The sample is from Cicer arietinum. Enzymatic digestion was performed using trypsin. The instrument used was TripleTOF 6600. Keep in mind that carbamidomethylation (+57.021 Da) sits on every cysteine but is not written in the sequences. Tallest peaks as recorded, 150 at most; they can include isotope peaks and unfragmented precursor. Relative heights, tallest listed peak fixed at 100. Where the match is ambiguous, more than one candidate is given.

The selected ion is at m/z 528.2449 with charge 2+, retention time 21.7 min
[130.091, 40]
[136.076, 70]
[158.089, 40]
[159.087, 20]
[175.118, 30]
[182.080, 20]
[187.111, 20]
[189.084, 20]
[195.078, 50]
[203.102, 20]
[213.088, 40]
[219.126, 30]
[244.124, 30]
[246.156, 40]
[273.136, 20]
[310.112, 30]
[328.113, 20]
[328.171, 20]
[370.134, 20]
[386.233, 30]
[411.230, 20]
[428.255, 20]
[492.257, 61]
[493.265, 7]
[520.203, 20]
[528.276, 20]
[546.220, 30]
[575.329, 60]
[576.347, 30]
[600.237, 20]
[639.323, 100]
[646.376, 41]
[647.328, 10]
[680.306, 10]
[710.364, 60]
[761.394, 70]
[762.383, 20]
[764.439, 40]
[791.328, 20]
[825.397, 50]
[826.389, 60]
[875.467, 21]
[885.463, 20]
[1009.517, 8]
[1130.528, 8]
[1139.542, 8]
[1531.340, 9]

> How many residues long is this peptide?
9 residues long.

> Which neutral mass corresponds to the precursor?
Neutral mass: 1054.475 Da; formula: (m/z − 1.00728) × 2.

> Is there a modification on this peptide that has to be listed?
The answer is yes: oxidation on M6.

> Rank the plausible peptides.
ETDAFM(+15.99)VAR (confidence 0.99)

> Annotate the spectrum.
158.089,y1-NH3
175.118,y1
203.102,a2
213.088,b2-H2O
246.156,y2
328.113,b3-H2O
492.257,y4
493.265,y4 13C
546.220,b5-H2O
575.329,y5-CH4SO
639.323,y5
710.364,y6
761.394,y7-CH4SO
825.397,y7

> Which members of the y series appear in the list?
y1, y2, y4, y5, y6 and y7.

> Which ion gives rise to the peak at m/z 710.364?
What appears at m/z 710.364 is y6, namely the last 6 residues (AFMVAR), charge 1+.

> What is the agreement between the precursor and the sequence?
Calculated m/z 528.2449 implies an error of -0.1 ppm.

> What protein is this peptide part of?
Pyruvate kinase (LOC101498888, A0A1S2XJJ5), residues 256 to 264.